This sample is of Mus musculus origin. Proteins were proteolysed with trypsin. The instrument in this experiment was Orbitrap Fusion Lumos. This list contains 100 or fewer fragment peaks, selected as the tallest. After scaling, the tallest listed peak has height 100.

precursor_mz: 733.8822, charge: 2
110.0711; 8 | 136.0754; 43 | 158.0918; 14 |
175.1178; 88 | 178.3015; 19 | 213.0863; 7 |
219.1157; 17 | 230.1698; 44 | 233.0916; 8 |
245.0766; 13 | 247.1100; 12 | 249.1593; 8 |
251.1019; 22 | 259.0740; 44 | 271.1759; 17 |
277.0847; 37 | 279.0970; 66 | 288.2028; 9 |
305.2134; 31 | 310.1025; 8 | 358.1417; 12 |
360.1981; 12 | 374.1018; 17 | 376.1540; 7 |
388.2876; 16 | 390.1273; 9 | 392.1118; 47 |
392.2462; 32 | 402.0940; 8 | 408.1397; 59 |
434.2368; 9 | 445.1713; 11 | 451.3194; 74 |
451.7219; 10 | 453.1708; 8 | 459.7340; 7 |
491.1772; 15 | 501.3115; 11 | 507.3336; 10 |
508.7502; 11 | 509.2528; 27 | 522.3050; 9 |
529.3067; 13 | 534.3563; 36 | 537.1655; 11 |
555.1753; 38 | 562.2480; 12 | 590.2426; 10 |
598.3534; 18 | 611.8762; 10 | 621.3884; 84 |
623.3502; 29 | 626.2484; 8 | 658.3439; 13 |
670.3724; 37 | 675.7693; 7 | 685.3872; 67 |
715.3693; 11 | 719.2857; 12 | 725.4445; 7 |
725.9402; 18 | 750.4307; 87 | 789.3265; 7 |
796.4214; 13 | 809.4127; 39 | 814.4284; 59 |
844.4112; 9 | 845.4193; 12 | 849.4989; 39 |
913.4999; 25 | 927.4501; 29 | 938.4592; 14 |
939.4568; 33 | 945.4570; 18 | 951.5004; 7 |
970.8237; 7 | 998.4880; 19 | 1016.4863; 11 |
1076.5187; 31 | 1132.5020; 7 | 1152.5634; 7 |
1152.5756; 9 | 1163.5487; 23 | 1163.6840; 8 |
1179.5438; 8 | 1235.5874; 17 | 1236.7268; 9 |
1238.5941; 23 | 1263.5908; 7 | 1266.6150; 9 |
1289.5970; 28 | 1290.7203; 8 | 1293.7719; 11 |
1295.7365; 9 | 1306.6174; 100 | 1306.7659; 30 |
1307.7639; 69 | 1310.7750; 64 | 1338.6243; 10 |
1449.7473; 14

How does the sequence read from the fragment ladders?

Converting the precursor at m/z 733.8822 (2+) to neutral mass gives 1465.750 Da.

The y ladder begins at 19.018 (water plus a proton) and is read from the C-terminus:
y1 175.1178: +156.1000 = R
y2 288.2028: +113.0850 = L/I
y4 522.3050: +234.1022 = a gap that may be A + Y, or F + S, or H + P (this step gives no order)
y5 623.3502: +101.0452 = T
y? 809.4127: +186.0625 = a gap that may be W, or A + D, or E + G (this step gives no order)
y? 938.4592: +129.0465 = E
Step from the last y ion to MH+: 528.30 = a gap that may be H + S, after taking off the terminal +304.21 (this step gives no order)

b series, reading in from the N-terminus, initial value a proton (1.007):
b1 392.2462: +391.2389 = S with the terminal +304.21
b2 529.3067: +137.0605 = H
b3 658.3439: +129.0372 = E
b4 715.3693: +57.0254 = G
b5 844.4112: +129.0419 = E
b6 945.4570: +101.0458 = T
b7 1016.4863: +71.0293 = A
b8 1179.5438: +163.0575 = Y
Spacing between the final b ion and MH+ minus water: 269.20 = a gap that may be L/I + R (this step gives no order)

The matched sequence, [TMTpro]-SHEGETAYIR, has a theoretical mass of 1465.749 Da. Caveat: nothing in these steps tells L from I.

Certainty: 99%
Labelled peaks: 110.0711 -> immonium H; 136.0754 -> immonium Y; 158.0918 -> y1-NH3; 175.1178 -> y1; 271.1759 -> y2-NH3; 288.2028 -> y2; 305.2134 -> intact tag; 392.2462 -> b1; 434.2368 -> y3-NH3; 453.1708 -> int HEGE; 501.3115 -> a2; 508.7502 -> b7++; 522.3050 -> y4; 529.3067 -> b2; 623.3502 -> y5; 658.3439 -> b3; 715.3693 -> b4; 809.4127 -> y7; 844.4112 -> b5; 927.4501 -> b6-H2O; 938.4592 -> y8; 945.4570 -> b6; 998.4880 -> b7-H2O; 1016.4863 -> b7; 1179.5438 -> b8